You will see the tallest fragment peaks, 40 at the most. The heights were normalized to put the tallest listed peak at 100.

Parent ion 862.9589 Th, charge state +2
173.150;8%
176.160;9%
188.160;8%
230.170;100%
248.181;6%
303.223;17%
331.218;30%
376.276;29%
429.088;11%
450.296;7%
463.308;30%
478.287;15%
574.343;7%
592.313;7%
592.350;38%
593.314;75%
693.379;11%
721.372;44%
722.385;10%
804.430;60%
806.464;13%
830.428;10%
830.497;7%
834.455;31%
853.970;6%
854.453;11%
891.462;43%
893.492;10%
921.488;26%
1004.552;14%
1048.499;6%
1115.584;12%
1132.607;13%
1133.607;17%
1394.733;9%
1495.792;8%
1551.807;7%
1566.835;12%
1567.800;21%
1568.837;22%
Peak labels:
| m/z | ion |
|---|---|
| 230.170 | intact tag |
| 303.223 | a1 |
| 331.218 | b1 |
| 376.276 | y1 |
| 450.296 | a2 |
| 463.308 | y2 |
| 478.287 | b2 |
| 574.343 | y3-H2O |
| 592.350 | y3 |
| 593.314 | b3 |
| 693.379 | a4 |
| 721.372 | b4 |
| 804.430 | y5 |
| 806.464 | a5 |
| 834.455 | b5 |
| 854.453 | p-NH3++ |
| 891.462 | y6 |
| 893.492 | a6 |
| 921.488 | b6 |
| 1004.552 | y7 |
| 1115.584 | y8-NH3 |
| 1132.607 | y8 |
| 1133.607 | y8 13C |
Sequence: (+229.16)-TFDQLSPDESK(+229.16)
Certainty: very high
Lower-ranked matches: -
Chemical formula: C70[13C]8H123N15[15N]2O26
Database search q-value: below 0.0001
Precursor neutral mass: 1723.903 Da
Stretches of unproven order: P7-D8

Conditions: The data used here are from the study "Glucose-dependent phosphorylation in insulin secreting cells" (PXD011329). In terms of species, the sample is from Rattus norvegicus. Experimental condition: strain: INS-1E; material: cell lysate; medium: Krebs-Ringer bicarbonate HEPES buffer; multiplexed conditions: high glucose 16.7 mM and low glucose 2.5 mM at 5, 30 and 60 min. Proteolysis: trypsin. Instrument: LTQ Orbitrap Elite.